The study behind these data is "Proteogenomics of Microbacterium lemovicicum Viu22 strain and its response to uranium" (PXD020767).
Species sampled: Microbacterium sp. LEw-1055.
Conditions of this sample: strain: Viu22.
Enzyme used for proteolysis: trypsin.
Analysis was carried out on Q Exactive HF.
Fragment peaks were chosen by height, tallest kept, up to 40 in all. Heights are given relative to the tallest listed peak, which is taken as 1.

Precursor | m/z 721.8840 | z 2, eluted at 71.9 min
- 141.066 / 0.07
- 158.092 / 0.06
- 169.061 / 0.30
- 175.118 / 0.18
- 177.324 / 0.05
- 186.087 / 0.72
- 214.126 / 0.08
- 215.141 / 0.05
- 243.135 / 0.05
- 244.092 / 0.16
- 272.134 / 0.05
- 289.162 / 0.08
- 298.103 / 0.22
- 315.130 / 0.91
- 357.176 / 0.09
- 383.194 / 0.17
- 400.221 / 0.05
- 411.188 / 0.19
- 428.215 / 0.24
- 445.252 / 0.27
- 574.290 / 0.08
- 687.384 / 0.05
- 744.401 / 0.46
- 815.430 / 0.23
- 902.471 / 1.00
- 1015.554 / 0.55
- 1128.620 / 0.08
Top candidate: ANELISAGLEGVNR
Reliability: 0.99
Elemental formula: C60H103N19O22 | Calculated mass: 1441.7525 Da | Precursor error: +0.7 ppm | Bond coverage: 11 of 13 | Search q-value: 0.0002 | Precursor neutral mass: 1441.753 Da
Matched peaks:
- 141.066 / 0.07 "?"
- 158.092 / 0.06 "a2"
- 169.061 / 0.30 "b2-NH3"
- 175.118 / 0.18 "y1"
- 177.324 / 0.05 "?"
- 186.087 / 0.72 "b2"
- 214.126 / 0.08 "?"
- 215.141 / 0.05 "internal-EL-CO"
- 243.135 / 0.05 "internal-EL"
- 244.092 / 0.16 "internal-NE"
- 272.134 / 0.05 "y2-NH3"
- 289.162 / 0.08 "y2"
- 298.103 / 0.22 "b3-NH3"
- 315.130 / 0.91 "b3"
- 357.176 / 0.09 "internal-NEL"
- 383.194 / 0.17 "?"
- 400.221 / 0.05 "a4"
- 411.188 / 0.19 "b4-NH3"
- 428.215 / 0.24 "b4"
- 445.252 / 0.27 "y4"
- 574.290 / 0.08 "y5"
- 687.384 / 0.05 "y6"
- 744.401 / 0.46 "y7"
- 815.430 / 0.23 "y8"
- 902.471 / 1.00 "y9"
- 1015.554 / 0.55 "y10"
- 1128.620 / 0.08 "?"